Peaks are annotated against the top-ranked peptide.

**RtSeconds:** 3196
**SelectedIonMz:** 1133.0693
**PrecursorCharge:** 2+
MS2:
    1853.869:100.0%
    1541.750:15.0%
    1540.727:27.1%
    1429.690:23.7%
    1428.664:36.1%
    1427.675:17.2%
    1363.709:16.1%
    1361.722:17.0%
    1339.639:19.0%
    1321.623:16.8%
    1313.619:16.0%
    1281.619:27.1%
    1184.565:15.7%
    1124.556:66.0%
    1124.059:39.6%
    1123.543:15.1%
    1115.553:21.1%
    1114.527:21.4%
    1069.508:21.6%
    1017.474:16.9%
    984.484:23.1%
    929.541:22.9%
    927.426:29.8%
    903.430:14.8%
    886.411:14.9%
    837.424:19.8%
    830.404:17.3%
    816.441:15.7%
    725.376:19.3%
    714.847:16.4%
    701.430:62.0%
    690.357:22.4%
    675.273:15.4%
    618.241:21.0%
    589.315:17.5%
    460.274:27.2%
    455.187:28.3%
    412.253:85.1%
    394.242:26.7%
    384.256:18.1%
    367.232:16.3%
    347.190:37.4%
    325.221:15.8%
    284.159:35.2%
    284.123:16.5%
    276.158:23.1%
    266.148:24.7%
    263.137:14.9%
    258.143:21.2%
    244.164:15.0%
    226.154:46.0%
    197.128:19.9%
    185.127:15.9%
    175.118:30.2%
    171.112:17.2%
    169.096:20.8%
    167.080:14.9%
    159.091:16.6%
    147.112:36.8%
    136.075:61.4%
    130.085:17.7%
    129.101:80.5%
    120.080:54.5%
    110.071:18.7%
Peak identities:
120.080 imm F
129.101 y1-H2O
130.085 y1-NH3
147.112 y1
185.127 internal-LA
197.128 internal-VP
226.154 b2
258.143 y2-H2O
266.148 internal-PSV-H2O
276.158 y2
284.159 internal-PSV
347.190 y3
384.256 a4
394.242 b4-H2O
412.253 b4
460.274 y4
589.315 y5
690.357 y6
714.847 b13²⁺
725.376 b7
830.404 b15-NH3²⁺
837.424 y7
903.430 b16²⁺
927.426 y16²⁺
984.484 y8
1124.059 p-H2O²⁺
1124.556 p-NH3²⁺
1281.619 b12
1313.619 y11
1427.675 y12
1428.664 b13
1540.727 y13
1853.869 y16
Best candidate: KPSVPTDLNAEEFFTELAEK - very strong
Formula: C102H157N23O35
Mass error: +1.2 ppm
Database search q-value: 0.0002
Neutral mass: 2264.124 Da
Order not shown by the fragments: K1-P2, S3-V4, P5-D7, A10-E12

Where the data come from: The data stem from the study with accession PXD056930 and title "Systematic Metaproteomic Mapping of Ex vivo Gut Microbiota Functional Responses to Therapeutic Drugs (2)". Sample details: organism: human gut metagenome; material: feces (ex vivo cultured gut microbiota). Proteins were digested with trypsin. The spectra come from Orbitrap Exploris 480, and fragmentation was by HCD.